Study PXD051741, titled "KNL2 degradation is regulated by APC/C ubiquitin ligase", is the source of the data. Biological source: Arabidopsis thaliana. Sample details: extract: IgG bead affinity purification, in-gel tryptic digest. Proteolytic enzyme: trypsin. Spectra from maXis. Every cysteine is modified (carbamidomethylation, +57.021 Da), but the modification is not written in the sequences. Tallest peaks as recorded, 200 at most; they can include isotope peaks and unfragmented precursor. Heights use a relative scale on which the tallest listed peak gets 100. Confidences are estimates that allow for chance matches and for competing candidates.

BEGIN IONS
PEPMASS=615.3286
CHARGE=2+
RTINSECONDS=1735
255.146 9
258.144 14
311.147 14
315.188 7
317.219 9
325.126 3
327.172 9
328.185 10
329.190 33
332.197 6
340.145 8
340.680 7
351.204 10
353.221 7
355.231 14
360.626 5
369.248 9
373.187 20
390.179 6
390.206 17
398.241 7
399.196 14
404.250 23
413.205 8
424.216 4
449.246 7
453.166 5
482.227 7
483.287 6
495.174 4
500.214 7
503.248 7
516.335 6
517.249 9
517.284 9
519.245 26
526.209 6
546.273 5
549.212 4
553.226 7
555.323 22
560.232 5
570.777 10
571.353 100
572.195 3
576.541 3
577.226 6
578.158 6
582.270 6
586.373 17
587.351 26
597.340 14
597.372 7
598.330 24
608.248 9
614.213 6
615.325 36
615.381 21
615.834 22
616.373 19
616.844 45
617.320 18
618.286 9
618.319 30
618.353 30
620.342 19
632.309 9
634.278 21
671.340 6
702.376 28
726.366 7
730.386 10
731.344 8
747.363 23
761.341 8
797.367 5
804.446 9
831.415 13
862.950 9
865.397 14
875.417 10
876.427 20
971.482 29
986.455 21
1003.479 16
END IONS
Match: LLQQLDEQSR
Conf.: confident, 99%
Formula: C51H88N16O19
Precursor error: +1.2 ppm
Matched intensity: 18%
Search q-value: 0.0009
Neutral mass: 1228.643 Da
Marked peaks: 615.325 parent++, 519.245 y4, 747.363 y6, 634.278 y5, 986.455 y8-NH3, 373.187 y3-NH3, 390.206 y3, 1003.479 y8, 355.231 b3, 875.417 y7, 483.287 b4